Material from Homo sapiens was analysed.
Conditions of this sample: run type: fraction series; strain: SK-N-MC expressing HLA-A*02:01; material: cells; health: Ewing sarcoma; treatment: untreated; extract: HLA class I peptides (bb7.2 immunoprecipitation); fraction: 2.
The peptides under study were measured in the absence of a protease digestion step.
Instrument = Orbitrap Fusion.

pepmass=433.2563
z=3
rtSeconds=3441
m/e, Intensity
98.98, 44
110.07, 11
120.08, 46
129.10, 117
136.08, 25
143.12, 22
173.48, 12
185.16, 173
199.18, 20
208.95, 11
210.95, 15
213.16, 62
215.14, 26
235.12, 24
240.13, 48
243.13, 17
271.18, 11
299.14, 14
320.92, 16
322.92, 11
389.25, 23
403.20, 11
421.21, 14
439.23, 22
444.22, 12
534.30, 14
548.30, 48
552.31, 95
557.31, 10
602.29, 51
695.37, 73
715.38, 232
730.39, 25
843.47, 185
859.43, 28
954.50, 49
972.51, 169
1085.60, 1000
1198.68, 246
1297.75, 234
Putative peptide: VIIEKYYTRL (prob. 99%)
Modified residues: none
Theoretical neutral mass: 1296.7442 Da
Cleavages seen: 7 of 9
Neutral mass: 1296.747 Da
Order not shown by the fragments: T8-L10
Interpreted peaks:
ion	m/z
imm(Y)	136.08
a2	185.16
b2	213.16
int. IE-CO	215.14
int. IE	243.13
y2-NH3	271.18
y3	389.25
int. EKY-H2O	403.20
int. EKY	421.21
int. IEKY	534.30
y4	552.31
y5	715.38
y6	843.47
y7-H2O	954.50
y7	972.51
y8	1085.60
y9	1198.68
prec	1297.75